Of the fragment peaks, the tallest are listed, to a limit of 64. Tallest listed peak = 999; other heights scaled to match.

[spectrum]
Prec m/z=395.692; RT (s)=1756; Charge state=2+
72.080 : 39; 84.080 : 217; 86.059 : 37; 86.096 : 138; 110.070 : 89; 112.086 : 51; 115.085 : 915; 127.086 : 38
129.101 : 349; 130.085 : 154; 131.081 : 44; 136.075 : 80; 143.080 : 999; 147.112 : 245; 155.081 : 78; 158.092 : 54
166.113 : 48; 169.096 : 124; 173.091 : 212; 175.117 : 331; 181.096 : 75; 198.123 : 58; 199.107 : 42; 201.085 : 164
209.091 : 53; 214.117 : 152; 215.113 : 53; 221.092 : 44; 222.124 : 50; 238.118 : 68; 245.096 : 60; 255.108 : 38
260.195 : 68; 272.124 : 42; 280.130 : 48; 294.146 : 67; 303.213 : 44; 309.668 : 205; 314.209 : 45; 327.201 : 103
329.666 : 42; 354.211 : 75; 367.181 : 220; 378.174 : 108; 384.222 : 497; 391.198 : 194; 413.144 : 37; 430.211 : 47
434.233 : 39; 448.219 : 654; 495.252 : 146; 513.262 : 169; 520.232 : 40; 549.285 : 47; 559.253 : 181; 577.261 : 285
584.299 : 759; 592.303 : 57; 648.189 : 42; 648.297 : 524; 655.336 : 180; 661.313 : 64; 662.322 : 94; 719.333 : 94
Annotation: immonium K-17 at 84.08; a2 at 115.09; internal GP-28 at 127.09; y1-18 at 129.10; y1-17 at 130.09; b2 at 143.08; y1 at 147.11; internal GP at 155.08; internal AE-28 at 173.09; internal AE at 201.09; b3 at 214.12; internal PM(ox) at 245.10; internal AAE at 272.12; y5-18^2 at 280.13; y2 at 294.15; y3-64 at 327.20; y4-64 at 384.22; y3 at 391.20; y4-18 at 430.21; y4 at 448.22; y5-64 at 513.26; y5-18 at 559.25; y5 at 577.26; y6-64 at 584.30; y6 at 648.30; y7-64 at 655.34; y7 at 719.33
Peptide call: AAAEGPM(ox)K
Probability correct: 0.99
Modifications: oxidation on M7; Chemical formula: C32H55N9O12S; Calculated mass: 789.3691 Da; Bonds covered: 7 of 7; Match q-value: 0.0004; Neutral mass: 789.369 Da

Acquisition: Conditions of this sample: organism: Saccharomyces cerevisiae. Protein cleavage by trypsin. Fragmentation = HCD.